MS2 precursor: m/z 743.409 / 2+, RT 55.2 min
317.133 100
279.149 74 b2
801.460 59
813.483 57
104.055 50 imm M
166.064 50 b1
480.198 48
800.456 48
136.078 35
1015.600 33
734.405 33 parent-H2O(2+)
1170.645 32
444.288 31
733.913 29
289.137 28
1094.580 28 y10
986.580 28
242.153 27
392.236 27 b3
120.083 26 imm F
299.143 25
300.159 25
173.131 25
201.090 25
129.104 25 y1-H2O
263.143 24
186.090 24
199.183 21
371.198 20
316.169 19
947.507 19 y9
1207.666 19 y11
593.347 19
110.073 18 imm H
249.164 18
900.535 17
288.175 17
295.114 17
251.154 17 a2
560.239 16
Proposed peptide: [+27.9949]-HIIFSVANQAVMK (confidence 0.40)

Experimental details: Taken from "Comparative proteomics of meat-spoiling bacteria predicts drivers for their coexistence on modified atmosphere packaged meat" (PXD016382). Sample conditions: material: bacterial cells; medium: meat simulation medium; time: exponential growth phase. Proteins were subjected to digestion with trypsin. Setup: Q Exactive HF-X, HCD.